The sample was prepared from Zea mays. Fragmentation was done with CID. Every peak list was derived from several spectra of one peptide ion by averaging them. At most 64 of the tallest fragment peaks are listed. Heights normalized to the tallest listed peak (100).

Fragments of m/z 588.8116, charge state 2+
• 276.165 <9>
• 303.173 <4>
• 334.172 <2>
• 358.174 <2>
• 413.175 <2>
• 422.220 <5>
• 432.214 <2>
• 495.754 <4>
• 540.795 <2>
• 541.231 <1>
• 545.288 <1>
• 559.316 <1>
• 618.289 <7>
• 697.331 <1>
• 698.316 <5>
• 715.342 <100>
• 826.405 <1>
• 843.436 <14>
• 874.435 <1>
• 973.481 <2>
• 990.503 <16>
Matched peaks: y2 +QR = 303.173; y3 +E = 432.214; y4 +W = 618.289; y5 +P = 715.342; y5++ = 358.174; y6 +K = 843.436; y6++ = 422.220; y7 +F = 990.503; y7++ = 495.754; y8++ +V = 545.288; b3 +SVF = 334.172; b5 +KP = 559.316; b7 +WE = 874.435; y5-H2O = 697.331; y5-NH3 = 698.316; y6-NH3 = 826.405; y7-NH3 = 973.481; int(FK) = 276.165; int(PWE) = 413.175; int(PWEQ) = 541.231
Proposed sequence: SVFKPWEQR (99%)
Formula: C55H81N15O14 | Calculated monoisotopic mass: 1175.6087 Da